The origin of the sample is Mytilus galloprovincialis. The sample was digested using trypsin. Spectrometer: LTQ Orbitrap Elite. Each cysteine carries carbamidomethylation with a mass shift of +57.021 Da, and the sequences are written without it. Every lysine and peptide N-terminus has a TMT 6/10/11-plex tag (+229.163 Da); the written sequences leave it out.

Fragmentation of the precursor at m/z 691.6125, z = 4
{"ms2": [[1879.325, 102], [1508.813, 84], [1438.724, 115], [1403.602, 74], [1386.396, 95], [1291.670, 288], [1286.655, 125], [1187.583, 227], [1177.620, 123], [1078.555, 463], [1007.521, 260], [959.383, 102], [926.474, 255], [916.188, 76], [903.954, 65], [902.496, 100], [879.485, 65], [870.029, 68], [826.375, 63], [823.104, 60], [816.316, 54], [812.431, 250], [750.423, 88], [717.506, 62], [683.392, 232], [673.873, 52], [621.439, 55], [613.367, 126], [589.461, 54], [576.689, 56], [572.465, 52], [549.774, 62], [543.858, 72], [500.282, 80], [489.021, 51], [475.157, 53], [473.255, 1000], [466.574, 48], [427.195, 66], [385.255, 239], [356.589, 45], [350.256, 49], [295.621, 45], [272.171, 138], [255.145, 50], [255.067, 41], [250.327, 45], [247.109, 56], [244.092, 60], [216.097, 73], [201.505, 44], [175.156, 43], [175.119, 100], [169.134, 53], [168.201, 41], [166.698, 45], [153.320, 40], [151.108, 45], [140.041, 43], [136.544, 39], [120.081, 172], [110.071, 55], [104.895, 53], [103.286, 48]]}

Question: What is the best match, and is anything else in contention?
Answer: ENPLENLNTAFNVAEQHLDIPR
Reliability: very high, 99%
Competing matches: none

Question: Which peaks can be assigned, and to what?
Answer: imm H at 110.07; imm F at 120.08; y1 at 175.12; int(NT) at 216.10; int(EN) at 244.09; y2-17 at 255.15; y2 at 272.17; y3 at 385.26; b2 at 473.26; y4 at 500.28; y5 at 613.37; b4 at 683.39; y6 at 750.42; b5 at 812.43; b6 at 926.47; y8 at 1007.52; y9 at 1078.56; y10 at 1177.62; b21-17^2 at 1286.66; y11 at 1291.67; y12 at 1438.72

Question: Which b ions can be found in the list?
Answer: b2, b4, b5 and b6.